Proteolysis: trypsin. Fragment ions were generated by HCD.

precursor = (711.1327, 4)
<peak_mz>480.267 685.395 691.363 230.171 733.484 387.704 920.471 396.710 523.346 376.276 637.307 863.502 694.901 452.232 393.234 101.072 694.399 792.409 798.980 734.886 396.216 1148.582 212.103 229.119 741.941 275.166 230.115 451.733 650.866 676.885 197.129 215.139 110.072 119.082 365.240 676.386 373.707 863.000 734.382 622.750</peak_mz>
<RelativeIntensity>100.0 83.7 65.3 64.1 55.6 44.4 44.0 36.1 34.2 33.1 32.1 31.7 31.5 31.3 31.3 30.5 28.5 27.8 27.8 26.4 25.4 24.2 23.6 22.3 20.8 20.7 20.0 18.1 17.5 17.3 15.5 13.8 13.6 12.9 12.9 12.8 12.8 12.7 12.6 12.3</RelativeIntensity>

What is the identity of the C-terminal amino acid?
Lysine (K)

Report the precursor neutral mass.
Neutral mass = 4 × (m/z − 1.00728) = 2840.502 Da.

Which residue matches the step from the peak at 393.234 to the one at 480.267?
Gap: 87.033 | Match: serine (S) | Residue mass: 87.032

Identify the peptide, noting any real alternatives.
[TMT6plex]-YSPNTQVEILPQGRES[Phospho]PIFK[TMT6plex] (99%)

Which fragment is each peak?
480.267 b2, 685.395 y10-H3PO4++, 691.363 b4, 230.171 whole tag, 733.484 y4, 920.471 b6, 523.346 y2, 376.276 y1, 393.234 b1, 101.072 Q immonium, 792.409 b5, 1148.582 b8, 212.103 internal-PN, 229.119 internal-VE, 741.941 y11-H3PO4++, 230.115 internal-TQ, 365.240 a1, 863.000 y13-H3PO4++, 734.382 y10++

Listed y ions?
y1, y2, y4 and y10.